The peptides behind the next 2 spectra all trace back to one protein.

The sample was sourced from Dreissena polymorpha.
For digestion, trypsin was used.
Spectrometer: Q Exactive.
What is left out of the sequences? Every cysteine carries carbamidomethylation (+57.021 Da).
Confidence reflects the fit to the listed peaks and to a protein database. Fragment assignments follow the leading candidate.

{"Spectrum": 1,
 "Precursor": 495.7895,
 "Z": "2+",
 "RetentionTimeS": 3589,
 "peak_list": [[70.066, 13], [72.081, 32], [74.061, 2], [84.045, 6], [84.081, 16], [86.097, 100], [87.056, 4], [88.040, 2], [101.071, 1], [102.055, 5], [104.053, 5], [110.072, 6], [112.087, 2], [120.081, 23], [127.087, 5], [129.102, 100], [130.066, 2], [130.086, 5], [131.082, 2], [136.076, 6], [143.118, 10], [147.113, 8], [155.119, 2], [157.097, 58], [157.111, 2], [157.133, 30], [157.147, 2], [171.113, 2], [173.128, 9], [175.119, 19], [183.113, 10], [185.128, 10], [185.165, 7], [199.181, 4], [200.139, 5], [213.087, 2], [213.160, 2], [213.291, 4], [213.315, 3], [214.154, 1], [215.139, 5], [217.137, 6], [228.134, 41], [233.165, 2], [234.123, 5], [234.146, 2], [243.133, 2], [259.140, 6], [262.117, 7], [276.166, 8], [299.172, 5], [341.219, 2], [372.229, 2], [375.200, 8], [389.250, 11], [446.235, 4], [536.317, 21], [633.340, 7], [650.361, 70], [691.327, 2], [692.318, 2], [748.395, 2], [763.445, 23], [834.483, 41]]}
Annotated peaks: 175.119 -> y1 +R, 276.166 -> y2 +T, 389.250 -> y3 +I, 536.317 -> y4 +F, 650.361 -> y5 +N, 763.445 -> y6 +I, 834.483 -> y7 +A, 157.097 -> b2 +GV, 228.134 -> b3 +A, 341.219 -> b4 +I, 259.140 -> y2-NH3, 633.340 -> y5-NH3, 129.102 -> a2, 200.139 -> a3, 143.118 -> VA-CO internal, 157.133 -> AI-CO internal, 171.113 -> VA internal, 185.128 -> AI internal, 215.139 -> IT internal, 234.123 -> NF-CO internal, 262.117 -> NF internal, 299.172 -> AIN internal, 375.200 -> INF internal, 72.081 -> imm(V), 74.061 -> imm(T), 86.097 -> imm(L/I), 87.056 -> imm(N), 112.087 -> imm(R-NH3), 120.081 -> imm(F)
Best candidate: GVAINFITR (99%)

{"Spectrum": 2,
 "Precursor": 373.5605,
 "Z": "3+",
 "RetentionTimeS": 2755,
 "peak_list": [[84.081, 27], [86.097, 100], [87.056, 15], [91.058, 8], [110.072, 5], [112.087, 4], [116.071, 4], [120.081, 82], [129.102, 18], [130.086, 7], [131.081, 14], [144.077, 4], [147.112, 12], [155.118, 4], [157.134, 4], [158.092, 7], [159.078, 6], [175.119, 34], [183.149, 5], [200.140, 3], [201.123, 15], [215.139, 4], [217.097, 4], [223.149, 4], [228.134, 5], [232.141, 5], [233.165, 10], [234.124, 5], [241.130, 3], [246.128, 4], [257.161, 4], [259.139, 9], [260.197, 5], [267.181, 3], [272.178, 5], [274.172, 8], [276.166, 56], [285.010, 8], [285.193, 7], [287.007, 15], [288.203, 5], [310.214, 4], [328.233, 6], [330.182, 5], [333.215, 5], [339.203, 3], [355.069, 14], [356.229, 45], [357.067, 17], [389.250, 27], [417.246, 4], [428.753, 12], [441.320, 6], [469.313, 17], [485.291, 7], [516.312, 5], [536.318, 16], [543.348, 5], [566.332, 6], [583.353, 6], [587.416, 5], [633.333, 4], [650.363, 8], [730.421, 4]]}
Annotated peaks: 175.119 -> y1 +R, 276.166 -> y2 +T, 389.250 -> y3 +I, 536.318 -> y4 +F, 650.363 -> y5 +N, 285.193 -> b3 +KGV, 356.229 -> b4 +A, 469.313 -> b5 +I, 583.353 -> b6 +N, 730.421 -> b7 +F, 158.092 -> y1-NH3, 259.139 -> y2-NH3, 633.333 -> y5-NH3, 267.181 -> b3-H2O, 339.203 -> b4-NH3, 566.332 -> b6-NH3, 328.233 -> a4, 441.320 -> a5, 200.140 -> IN-CO internal, 215.139 -> IT internal, 228.134 -> IN internal, 84.081 -> imm(K-NH3), 86.097 -> imm(L/I), 87.056 -> imm(N), 112.087 -> imm(R-NH3), 120.081 -> imm(F)
Best candidate: KGVAINFITR (99%)

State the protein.
RNA helicase (DPMN_140832, A0A9D4G8B3).

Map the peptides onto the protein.
KGVAINFITR (372-381), GVAINFITR (373-381).

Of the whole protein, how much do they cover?
2% (10 of 409 residues).